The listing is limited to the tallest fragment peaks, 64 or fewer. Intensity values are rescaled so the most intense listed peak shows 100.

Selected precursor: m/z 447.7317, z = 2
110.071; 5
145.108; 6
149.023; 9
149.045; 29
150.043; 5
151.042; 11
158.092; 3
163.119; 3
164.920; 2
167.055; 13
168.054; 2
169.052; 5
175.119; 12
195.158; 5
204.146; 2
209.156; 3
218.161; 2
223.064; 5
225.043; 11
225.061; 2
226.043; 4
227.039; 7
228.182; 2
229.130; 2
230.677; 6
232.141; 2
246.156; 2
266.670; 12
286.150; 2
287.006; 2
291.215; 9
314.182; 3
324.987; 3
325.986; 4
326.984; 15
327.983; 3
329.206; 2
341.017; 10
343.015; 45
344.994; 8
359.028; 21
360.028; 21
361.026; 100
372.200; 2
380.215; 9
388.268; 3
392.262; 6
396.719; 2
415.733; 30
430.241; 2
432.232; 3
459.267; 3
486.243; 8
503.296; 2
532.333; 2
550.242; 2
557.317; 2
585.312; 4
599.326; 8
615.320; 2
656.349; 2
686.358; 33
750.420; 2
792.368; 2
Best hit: (itraq4)-SGM(ox)NVAR
How sure: 90%
Other candidates: none
Theoretical neutral mass: 893.4511 Da | Species: Mus musculus | Measured neutral mass: 893.449 Da
Annotated peaks:
mz,ion
175.119,y1 +R
246.156,y2 +A
459.267,y4 +NV
232.141,b1 +(itraq4)-S
550.242,b4 +GM(ox)N
158.092,y1-NH3
229.130,y2-NH3
599.326,y6-CH4SO
372.200,b3-CH4SO
486.243,b4-CH4SO
585.312,b5-CH4SO
656.349,b6-CH4SO
204.146,a1
415.733,prec-CH4SO 2+
145.108,tag ion

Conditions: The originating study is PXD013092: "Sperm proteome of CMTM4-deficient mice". This sample is of Mus musculus origin. Experimental condition: material: sperm; itraq mix: Cmtm4 knockout and wild type. Peptides were produced with trypsin as the protease. Analysis was carried out on Q Exactive.